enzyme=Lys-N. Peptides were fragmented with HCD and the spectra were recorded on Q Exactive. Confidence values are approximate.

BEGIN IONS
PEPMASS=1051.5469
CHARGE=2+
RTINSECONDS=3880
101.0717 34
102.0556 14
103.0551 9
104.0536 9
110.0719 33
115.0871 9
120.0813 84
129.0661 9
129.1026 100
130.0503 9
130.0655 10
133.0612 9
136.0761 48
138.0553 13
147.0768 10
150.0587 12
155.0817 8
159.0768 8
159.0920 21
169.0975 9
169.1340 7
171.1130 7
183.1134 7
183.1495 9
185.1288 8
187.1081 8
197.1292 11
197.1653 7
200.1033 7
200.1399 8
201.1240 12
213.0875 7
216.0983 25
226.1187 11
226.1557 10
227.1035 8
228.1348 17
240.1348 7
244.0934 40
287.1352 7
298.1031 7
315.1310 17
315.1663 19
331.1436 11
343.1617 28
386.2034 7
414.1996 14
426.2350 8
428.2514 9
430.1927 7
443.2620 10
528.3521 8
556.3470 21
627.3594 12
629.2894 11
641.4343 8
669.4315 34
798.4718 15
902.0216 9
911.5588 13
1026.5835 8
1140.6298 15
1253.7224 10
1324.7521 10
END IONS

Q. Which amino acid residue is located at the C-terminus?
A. Methionine, i.e. M.

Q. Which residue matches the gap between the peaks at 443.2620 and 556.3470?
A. They sit 113.0850 apart, and that matches leucine or isoleucine (L/I) (residue mass 113.0841).

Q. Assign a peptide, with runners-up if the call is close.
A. KSNLLIEIDNLASQVDQAM
Certainty: firm

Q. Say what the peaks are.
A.
150.06 y1
443.26 b4
556.35 b5
669.43 b6
798.47 b7
911.56 b8
1026.58 b9
1140.63 b10
1253.72 b11
627.36 b11^2
1324.75 b12
331.14 y3-H2O
426.24 b4-NH3
528.35 a5
641.43 a6
101.07 immonium Q
102.06 immonium E
104.05 immonium M